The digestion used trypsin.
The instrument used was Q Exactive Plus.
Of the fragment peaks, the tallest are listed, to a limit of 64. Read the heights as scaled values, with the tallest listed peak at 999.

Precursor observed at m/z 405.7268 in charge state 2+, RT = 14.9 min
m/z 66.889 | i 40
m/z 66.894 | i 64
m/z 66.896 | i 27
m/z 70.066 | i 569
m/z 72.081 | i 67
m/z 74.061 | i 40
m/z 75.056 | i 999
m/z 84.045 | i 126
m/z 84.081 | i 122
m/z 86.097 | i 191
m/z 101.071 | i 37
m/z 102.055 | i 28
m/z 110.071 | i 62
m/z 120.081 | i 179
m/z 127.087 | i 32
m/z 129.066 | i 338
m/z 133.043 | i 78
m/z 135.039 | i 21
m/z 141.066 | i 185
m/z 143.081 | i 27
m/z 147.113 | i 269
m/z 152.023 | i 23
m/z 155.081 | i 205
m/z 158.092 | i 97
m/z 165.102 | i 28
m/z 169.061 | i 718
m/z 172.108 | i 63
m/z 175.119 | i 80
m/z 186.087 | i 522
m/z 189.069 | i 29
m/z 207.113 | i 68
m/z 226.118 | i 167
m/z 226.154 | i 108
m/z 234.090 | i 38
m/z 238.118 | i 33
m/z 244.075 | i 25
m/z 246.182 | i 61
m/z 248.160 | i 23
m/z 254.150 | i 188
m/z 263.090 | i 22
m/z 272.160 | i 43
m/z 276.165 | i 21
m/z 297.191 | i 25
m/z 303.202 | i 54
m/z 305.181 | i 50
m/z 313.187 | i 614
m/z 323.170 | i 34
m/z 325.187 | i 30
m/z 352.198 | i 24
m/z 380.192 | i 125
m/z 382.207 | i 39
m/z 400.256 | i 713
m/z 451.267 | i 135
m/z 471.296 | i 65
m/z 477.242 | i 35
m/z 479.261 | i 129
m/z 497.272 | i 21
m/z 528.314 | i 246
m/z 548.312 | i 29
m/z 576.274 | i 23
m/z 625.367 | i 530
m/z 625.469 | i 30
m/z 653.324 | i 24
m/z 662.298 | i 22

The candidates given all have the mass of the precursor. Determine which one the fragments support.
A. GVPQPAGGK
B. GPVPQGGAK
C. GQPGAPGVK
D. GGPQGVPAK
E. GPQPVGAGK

C, peptide GQPGAPGVK. How many b and y ions match? 4 for A, 4 for B, 9 for C, 2 for D and 5 for E.

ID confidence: very strong, 99%
What each peak is: 70.066 immonium P, 72.081 immonium V, 84.045 immonium Q-NH3, 84.081 immonium K-NH3, 101.071 immonium Q, 127.087 internal-PG-CO, 129.066 internal-GA, 147.113 y1, 155.081 internal-PG, 158.092 a2, 169.061 b2-NH3, 186.087 b2, 226.118 internal-QP, 246.182 y2, 254.150 internal-PGV, 303.202 y3, 313.187 y7++, 323.170 internal-PGAP, 325.187 internal-APGV, 380.192 internal-PGAPG, 400.256 y4, 471.296 y5, 479.261 internal-PGAPGV, 528.314 y6, 625.367 y7